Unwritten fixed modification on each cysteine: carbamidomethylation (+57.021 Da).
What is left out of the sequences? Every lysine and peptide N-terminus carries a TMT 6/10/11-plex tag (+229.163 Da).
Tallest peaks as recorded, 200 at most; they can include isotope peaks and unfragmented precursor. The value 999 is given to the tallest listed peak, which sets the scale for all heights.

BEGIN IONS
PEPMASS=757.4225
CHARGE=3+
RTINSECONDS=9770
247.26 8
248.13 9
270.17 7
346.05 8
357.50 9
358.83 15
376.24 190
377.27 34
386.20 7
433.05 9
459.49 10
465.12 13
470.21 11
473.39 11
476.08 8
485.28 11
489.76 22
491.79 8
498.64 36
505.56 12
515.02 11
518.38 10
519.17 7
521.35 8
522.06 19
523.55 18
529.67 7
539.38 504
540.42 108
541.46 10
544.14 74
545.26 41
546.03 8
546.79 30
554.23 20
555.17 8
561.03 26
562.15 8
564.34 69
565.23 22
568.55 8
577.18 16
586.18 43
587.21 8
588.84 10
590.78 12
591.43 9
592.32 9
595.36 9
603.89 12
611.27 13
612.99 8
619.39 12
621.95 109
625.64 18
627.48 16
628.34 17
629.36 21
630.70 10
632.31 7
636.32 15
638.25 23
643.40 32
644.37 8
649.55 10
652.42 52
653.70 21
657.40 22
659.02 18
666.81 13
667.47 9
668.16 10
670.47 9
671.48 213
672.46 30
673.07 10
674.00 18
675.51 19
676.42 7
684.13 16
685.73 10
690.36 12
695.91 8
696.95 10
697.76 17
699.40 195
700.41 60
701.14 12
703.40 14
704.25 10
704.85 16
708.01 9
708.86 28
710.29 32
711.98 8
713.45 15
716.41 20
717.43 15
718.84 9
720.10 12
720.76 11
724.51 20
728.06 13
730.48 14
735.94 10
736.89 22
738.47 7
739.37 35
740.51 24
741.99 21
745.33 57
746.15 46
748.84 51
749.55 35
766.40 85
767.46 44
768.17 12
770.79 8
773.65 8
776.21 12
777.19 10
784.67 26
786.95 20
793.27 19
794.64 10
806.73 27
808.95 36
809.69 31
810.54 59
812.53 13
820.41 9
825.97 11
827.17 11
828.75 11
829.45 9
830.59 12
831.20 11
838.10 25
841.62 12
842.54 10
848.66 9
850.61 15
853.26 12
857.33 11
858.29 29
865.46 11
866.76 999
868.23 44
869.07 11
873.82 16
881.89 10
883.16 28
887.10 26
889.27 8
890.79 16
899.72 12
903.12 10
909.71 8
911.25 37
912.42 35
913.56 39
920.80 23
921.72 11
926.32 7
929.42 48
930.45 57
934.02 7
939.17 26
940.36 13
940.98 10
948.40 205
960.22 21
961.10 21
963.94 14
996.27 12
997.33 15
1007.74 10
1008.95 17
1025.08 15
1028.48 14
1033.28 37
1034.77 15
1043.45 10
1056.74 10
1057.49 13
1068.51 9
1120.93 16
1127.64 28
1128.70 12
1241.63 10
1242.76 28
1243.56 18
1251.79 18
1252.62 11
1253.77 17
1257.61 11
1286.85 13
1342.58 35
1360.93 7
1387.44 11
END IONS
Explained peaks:
mz,ion
376.24,y1
539.38,y2
652.42,y3
766.40,y4
929.42,y5
699.40,b4
1127.64,b8
1242.76,b9
621.95,b9^2
671.48,b10^2
866.76,b13^2
948.40,b14^2
377.27,y1 iso1
540.42,y2 iso1
700.41,b4 iso1
767.46,y4 iso1
1128.70,b8 iso1
Suggested sequence: ENILPSLMDVYNLYK
Certainty: very high, 99%
Mods: only the fixed ones; Precursor mass error: +1.0 ppm; Intensity explained: 48%; Protein match: Uncharacterized protein (PAPYR_4412, A0ABQ8UPM6); Location: 182-196; Organism: Paratrimastix pyriformis; Measured neutral mass: 2269.246 Da; Termini: one end was not made by the enzyme; Residues the ladder does not order: E1-L4, P5-M8

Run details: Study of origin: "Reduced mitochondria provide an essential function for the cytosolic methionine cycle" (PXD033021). Taxon: Paratrimastix pyriformis. Recorded for this sample: material: cells; tmt channels: differential centrifugation subcellular fractions (LOPIT). Protease: trypsin. Instrument: Orbitrap Fusion, CID. Fragment m/z values are accurate only to about 0.5.